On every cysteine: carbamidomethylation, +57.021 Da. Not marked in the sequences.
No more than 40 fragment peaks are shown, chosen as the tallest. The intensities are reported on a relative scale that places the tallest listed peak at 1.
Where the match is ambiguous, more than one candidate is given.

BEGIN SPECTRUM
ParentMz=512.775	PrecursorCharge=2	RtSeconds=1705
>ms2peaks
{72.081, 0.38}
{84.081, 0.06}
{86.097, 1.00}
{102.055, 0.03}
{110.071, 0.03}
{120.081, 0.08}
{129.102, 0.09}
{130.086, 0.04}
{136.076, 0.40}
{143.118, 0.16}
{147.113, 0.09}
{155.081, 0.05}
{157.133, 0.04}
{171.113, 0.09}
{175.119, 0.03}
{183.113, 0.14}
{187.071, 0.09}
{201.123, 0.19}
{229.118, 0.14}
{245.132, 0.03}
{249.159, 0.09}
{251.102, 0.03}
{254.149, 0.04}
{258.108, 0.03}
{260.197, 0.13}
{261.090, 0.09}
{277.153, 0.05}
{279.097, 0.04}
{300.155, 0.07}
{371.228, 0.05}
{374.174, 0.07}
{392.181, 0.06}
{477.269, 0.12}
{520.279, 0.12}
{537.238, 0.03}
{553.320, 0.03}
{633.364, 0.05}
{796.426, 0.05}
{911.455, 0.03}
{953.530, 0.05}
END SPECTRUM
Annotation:
147.11 y1 +K
260.20 y2 +L
520.28 y4 +ME
633.36 y5 +I
796.43 y6 +Y
911.46 y7 +D
229.12 b2 +LD
392.18 b3 +Y
129.10 y1-H2O
130.09 y1-NH3
371.23 y3-H2O
374.17 b3-H2O
201.12 a2
245.13 int(IM)
249.16 int(YI-CO)
251.10 int(DY-CO)
261.09 int(ME)
277.15 int(YI)
279.10 int(DY)
537.24 int(YIME)
84.08 immonium K-NH3
86.10 immonium L/I
102.06 immonium E
136.08 immonium Y
Call: LDYIMELK
Estimated confidence: confident, 99%
PTMs: none
Molecular formula: C47H77N9O14S
Explained intensity: 67%
Bond coverage: 6 of 7
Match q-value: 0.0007
Observed mass: 1023.535 Da
Order not shown by the fragments: M5-E6

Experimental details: Protease used: trypsin. Mass spectrometer Q Exactive, fragmentation HCD.